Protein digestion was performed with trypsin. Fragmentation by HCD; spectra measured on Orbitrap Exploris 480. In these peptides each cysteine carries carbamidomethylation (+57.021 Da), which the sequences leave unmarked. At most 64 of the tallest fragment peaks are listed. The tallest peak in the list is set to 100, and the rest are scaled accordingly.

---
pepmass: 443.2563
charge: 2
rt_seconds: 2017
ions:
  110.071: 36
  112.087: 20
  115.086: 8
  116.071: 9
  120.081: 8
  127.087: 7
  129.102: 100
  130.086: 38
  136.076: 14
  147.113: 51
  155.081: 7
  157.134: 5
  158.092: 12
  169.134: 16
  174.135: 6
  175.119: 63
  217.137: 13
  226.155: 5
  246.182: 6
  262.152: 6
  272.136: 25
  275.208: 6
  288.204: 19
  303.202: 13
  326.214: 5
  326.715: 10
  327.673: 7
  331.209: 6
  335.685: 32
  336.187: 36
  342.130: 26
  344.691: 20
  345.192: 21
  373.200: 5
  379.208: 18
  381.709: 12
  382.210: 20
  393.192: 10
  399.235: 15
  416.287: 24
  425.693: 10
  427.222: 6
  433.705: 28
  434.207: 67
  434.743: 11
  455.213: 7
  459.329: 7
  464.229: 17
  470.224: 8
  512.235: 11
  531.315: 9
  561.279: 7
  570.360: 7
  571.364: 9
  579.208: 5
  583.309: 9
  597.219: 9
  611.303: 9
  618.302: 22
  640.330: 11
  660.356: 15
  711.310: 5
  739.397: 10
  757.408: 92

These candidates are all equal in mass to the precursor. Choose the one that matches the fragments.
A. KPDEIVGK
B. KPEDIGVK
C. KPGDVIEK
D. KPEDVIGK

KPEDIGVK, listed as B. The counts of b and y ions that match are 10 for A, 13 for B, 6 for C and 9 for D.

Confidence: secure
Peaks accounted for:
ion	m/z
y1	147.113
y2	246.182
y3	303.202
y4	416.287
y5	531.315
y6	660.356
y7	757.408
y7^2+	379.208
b2	226.155
b4	470.224
b5	583.309
b6	640.330
b7	739.397
y1-H2O	129.102
y1-NH3	130.086
parent-NH3^2+	434.743
PED internal	342.130
PEDI internal	455.213
PEDIG internal	512.235
PEDIGV internal	611.303